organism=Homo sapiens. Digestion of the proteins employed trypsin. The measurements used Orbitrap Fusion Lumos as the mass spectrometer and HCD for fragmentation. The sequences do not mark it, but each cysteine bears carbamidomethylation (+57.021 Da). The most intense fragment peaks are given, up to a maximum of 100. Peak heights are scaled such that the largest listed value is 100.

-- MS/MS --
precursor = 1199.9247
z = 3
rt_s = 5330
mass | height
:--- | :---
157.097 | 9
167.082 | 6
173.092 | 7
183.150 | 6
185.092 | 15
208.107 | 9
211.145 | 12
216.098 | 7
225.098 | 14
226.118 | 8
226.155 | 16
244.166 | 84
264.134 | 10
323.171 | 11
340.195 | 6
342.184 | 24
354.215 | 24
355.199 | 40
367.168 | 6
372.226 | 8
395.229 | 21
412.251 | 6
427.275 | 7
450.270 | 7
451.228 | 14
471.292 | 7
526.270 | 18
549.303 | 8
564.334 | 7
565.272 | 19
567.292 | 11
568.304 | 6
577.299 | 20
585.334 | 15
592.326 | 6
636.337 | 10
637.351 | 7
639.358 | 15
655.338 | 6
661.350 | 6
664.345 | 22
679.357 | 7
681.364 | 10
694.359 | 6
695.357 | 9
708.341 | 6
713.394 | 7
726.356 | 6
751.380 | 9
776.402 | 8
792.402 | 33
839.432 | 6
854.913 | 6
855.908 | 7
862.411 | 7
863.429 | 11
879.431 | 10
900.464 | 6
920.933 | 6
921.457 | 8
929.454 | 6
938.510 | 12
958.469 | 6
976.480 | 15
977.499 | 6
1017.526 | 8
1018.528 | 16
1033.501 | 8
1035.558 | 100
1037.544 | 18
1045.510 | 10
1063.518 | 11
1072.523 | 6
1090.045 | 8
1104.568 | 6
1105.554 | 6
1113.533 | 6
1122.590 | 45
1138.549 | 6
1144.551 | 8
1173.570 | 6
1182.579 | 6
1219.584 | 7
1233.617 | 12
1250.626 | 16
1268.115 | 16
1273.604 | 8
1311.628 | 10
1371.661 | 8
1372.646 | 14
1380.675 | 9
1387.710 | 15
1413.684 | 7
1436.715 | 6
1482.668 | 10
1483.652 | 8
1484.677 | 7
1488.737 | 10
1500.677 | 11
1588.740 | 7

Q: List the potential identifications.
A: EAPSPLMIHSPQMSQFQSLTHQSPPQQNVQPK (prob. 99%)

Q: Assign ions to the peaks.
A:
y(9) 1035.558
y(2) 244.166
y(10) 1122.590
y(3)-NH3 355.199
y(3)-H2O 354.215
internal PLM 342.184
internal PPQQNV 664.345
internal PSPL 395.229
b(6)-H2O 577.299
internal PPQQN 565.272
y(18)-H2O++ 1037.544
internal PSPLM 526.270
y(2)-H2O 226.155
y(22)++ 1268.115
y(11) 1250.626
y(9)-NH3 1018.528
b(9) 976.480
internal PS 185.092
y(12) 1387.710
internal PSPLMI 639.358
y(5) 585.334
internal PPQQ 451.228
internal HS 225.098
internal PL 211.145
y(8) 938.510
y(11)-NH3 1233.617
internal PPQ 323.171
internal PQQNV 567.292
b(10) 1063.518
y(13) 1488.737
b(10)-H2O 1045.510
y(23)++ 1311.628
internal PS-CO 157.097
internal PQ 226.118
y(19)++ 1090.045
y(24)-NH3++ 1371.661
b(23)-NH3++ 1273.604
y(3) 372.226
y(6) 713.394
y(21)++ 1219.584
internal PLMIHS 679.357
internal SQ 216.098
a(2) 173.092
y(4) 471.292
b(9)-H2O 958.469
y(10)-H2O 1104.568
b(7)-H2O 708.341
y(5)-NH3 568.304
internal PL-CO 183.150
internal PS-H2O 167.082
y(16)-NH3++ 900.464
b(4)-H2O 367.168
y(10)-NH3 1105.554
b(8) 839.432
y(25)++ 1436.715
internal PLMIH 592.326
y(12)++ 694.359
b(7) 726.356